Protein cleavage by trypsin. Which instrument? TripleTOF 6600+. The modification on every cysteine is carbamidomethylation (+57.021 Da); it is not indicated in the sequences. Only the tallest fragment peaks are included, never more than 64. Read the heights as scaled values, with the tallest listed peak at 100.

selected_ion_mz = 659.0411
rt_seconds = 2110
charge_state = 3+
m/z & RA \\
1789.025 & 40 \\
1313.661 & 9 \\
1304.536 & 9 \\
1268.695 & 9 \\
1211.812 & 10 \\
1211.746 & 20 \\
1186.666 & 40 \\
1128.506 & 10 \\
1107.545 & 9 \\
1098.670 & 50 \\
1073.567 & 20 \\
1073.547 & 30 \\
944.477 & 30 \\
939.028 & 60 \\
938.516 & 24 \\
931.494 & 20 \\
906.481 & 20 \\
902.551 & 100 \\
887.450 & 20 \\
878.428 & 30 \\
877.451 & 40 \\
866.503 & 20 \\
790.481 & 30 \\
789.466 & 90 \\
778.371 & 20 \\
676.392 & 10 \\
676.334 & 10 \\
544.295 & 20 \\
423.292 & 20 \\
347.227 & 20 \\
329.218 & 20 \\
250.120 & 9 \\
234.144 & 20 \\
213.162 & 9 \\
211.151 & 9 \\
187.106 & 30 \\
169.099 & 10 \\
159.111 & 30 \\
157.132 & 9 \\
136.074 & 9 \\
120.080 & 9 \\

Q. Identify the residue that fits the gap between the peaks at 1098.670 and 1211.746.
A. The peaks are 113.076 apart, matching leucine or isoleucine (L/I) with residue mass 113.084.

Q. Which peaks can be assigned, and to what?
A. {"Y immonium": 136.074, "a2": 159.111, "b2-H2O": 169.099, "b2": 187.106, "y2": 234.144, "y3-H2O": 329.218, "y3": 347.227, "int. LPVL": 423.292, "y6": 676.392, "y7": 789.466, "y15^2": 866.503, "b8": 877.451, "y8": 902.551, "b17-NH3^2": 906.481, "y17^2": 938.516, "b10": 1073.567, "y10": 1098.670, "b11": 1186.666, "y11": 1211.746, "y16": 1789.025}

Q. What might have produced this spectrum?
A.
1) VSGYNDKLPVLLETVLSK (99%)

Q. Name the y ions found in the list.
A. y2, y3, y6, y7, y8, y10, y11, y15, y16 and y17.